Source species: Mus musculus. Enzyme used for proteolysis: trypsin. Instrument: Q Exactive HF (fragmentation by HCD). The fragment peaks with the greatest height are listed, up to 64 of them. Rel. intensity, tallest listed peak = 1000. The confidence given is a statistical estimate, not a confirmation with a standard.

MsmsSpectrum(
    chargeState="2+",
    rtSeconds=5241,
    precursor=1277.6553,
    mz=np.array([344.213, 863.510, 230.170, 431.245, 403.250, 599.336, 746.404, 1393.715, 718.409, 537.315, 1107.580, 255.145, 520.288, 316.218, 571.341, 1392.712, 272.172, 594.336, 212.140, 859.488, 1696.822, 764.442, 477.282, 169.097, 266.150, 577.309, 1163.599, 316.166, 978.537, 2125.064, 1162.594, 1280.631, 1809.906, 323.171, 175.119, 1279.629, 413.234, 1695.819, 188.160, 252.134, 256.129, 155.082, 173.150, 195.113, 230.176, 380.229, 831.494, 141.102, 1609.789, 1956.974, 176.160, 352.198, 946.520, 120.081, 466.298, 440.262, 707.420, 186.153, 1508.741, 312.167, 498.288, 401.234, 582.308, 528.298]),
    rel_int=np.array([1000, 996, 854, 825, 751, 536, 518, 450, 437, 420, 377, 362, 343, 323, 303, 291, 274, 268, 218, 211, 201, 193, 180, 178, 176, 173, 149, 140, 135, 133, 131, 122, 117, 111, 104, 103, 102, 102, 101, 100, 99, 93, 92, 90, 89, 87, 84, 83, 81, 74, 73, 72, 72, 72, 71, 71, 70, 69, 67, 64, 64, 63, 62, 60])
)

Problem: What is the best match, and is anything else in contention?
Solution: (+229.16)-NSPAFLSTDLGDEDVGLGPPAPR
Certainty: firm, 99%
Other contenders: -

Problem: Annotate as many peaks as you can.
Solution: 120.081 (imm(F)), 141.102 (int(PA-CO)), 155.082 (int(GP)), 169.097 (int(PA)), 175.119 (y_1), 195.113 (int(PP)), 230.170 (intact tag), 252.134 (int(GPP)), 255.145 (y_2-NH3), 256.129 (int(SPA)), 266.150 (int(PPA)), 272.172 (y_2), 316.166 (int(PAF)), 316.218 (a_1), 323.171 (int(GPPA)), 344.213 (b_1), 403.250 (a_2), 413.234 (b_2-H2O), 431.245 (b_2), 440.262 (y_4), 520.288 (y_5-NH3), 528.298 (b_3), 537.315 (y_5), 571.341 (a_4), 577.309 (y_6-NH3), 582.308 (b_4-NH3), 594.336 (y_6), 599.336 (b_4), 707.420 (y_7), 718.409 (a_5), 746.404 (b_5), 764.442 (y_8), 831.494 (a_6), 859.488 (b_6), 863.510 (y_9), 946.520 (b_7), 978.537 (y_10), 1107.580 (y_11), 1162.594 (b_9), 1163.599 (b_9 isotope), 1279.629 (y_13), 1280.631 (y_13 isotope), 1392.712 (y_14), 1393.715 (y_14 isotope), 1695.819 (y_17), 1696.822 (y_17 isotope)

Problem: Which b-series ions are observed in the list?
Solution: b1, b2, b3, b4, b5, b6, b7 and b9.

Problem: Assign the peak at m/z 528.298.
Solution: m/z 528.298 corresponds to b_3, i.e. the first 3 residues (NSP), charge 1+.

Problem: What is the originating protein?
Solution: SH3 and multiple ankyrin repeat domains protein 2 (Shank2, Q80Z38), residues 723 to 745.

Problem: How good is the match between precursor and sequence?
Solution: Taking 1277.6530 as the calculated m/z, the error equals +1.8 ppm.